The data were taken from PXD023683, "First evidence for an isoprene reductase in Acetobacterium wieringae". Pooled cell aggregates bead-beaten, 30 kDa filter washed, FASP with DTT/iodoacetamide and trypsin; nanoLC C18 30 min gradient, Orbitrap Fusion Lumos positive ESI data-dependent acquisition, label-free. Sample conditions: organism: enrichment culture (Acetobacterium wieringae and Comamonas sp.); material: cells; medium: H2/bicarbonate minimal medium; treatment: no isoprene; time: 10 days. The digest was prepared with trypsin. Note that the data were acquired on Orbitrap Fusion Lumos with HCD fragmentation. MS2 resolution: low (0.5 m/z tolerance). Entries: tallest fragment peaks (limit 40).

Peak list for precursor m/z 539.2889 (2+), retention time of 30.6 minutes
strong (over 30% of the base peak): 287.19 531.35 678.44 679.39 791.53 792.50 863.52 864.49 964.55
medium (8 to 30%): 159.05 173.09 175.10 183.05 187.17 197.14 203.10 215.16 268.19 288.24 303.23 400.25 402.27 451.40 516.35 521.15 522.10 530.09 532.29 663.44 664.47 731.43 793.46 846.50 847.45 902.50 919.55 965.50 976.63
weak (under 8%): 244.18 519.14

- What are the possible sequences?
  1. TGQLFEVQR - secure, 99%

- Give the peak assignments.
  y5 = 678.44, y6 = 791.53, b3 = 287.19, y5 M+1 = 679.39, y4 = 531.35, y7-H2O^2+ = 451.40, y3 = 402.27, y1 = 175.10, b2 = 159.05, y8 = 976.63, y4 M+1 = 532.29, y7-NH3 = 902.50, y2 = 303.23, y7 = 919.55, b4 = 400.25

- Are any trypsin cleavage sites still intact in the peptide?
  None present.

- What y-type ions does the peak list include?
  y1, y2, y3, y4, y5, y6, y7 and y8.

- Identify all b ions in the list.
  b2, b3 and b4.